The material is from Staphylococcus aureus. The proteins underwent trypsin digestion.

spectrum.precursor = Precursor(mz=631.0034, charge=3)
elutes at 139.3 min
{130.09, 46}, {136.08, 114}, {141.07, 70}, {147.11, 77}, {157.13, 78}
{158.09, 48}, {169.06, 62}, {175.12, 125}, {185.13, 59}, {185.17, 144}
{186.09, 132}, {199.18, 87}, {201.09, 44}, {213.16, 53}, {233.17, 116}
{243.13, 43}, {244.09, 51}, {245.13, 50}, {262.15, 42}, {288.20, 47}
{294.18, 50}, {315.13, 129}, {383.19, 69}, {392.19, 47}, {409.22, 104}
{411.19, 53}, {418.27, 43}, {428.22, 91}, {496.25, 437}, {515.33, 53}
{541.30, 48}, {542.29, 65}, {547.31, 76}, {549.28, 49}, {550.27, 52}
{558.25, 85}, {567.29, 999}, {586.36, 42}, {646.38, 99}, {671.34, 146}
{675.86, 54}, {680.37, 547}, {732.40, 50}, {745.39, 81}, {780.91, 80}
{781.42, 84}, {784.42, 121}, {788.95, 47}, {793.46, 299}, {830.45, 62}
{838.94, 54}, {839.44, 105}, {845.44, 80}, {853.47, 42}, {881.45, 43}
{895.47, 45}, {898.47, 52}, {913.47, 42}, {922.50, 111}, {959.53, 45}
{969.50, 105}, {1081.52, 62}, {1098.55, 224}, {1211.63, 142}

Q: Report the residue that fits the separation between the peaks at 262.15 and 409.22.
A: The gap is 147.07, which matches phenylalanine (F), residue mass 147.07.

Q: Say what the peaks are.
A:
mz,ion
175.12,y1
262.15,y2
409.22,y3
496.25,y4
567.29,y5
680.37,y6
793.46,y7
922.50,y8
675.86,y12^2+
732.40,y13^2+
788.95,y14^2+
853.47,y15^2+
186.09,b2
315.13,b3
428.22,b4
541.30,b5
784.42,b7
898.47,b8
969.50,b9
1098.55,b10
1211.63,b11
245.13,y2-17
392.19,y3-17
549.28,y5-18
169.06,b2-17
411.19,b4-17
881.45,b8-17
1081.52,b10-17
158.09,a2
157.13,internal IA-28
185.13,internal IA
201.09,internal AE
243.13,internal EL
244.09,internal NE

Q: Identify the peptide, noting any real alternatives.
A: ANELLKDNAELIASFSR (firm)

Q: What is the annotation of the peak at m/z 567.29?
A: The signal at m/z 567.29 corresponds to y5, namely the last 5 residues (ASFSR), charge 1+.